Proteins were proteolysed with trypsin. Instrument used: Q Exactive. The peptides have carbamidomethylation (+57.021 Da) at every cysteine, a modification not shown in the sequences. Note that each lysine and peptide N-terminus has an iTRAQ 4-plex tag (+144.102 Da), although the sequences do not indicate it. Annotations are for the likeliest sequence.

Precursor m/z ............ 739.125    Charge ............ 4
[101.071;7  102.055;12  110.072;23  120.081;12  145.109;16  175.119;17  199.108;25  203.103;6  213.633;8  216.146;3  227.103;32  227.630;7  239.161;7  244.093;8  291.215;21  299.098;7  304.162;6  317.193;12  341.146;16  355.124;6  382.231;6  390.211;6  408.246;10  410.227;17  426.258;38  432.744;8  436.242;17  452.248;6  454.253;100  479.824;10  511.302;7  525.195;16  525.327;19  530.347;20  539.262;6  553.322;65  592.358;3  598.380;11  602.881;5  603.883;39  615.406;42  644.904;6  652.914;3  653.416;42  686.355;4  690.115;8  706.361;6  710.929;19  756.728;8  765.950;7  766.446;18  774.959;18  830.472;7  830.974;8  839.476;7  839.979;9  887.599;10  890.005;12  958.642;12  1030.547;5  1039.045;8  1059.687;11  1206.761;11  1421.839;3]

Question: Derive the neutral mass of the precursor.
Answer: The m/z less the proton mass (1.00728), all multiplied by 4, is 2952.471 Da.

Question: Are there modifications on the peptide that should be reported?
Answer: Yes, this peptide carries phosphorylation on S8.

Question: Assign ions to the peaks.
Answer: 454.253 is b3 | 553.322 is b4 | 615.406 is y4 | 653.416 is y9(2+) | 603.883 is y8(2+) | 426.258 is a3 | 227.103 is int. PE | 199.108 is int. PE-28 | 110.072 is imm. H | 291.215 is y1 | 530.347 is y7(2+) | 710.929 is y10(2+) | 525.327 is a4 | 766.446 is y11-17(2+) | 774.959 is y11(2+) | 436.242 is b3-18 | 145.109 is cleaved tag | 341.146 is int. PEN | 890.005 is y13(2+) | 958.642 is y6 | 120.081 is imm. F | 102.055 is imm. E | 317.193 is b2 | 1059.687 is y7 | 1206.761 is y8 | 598.380 is y4-17 | 479.824 is y6(2+) | 887.599 is y5 | 839.979 is y12(2+)+i | 830.974 is y12-17(2+) | 1039.045 is y16-98(2+) | 244.093 is int. EN | 101.071 is imm. Q | 839.476 is y12(2+) | 830.472 is y12-18(2+) | 227.630 is b3(2+) | 765.950 is y11-18(2+) | 644.904 is y9-17(2+) | 539.262 is b9-98(2+) | 390.211 is b6(2+) | 592.358 is int. FTAK | 216.146 is b1

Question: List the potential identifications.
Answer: ATHVPENS(+79.97)DTEQDVFTAKPARK, probability 98%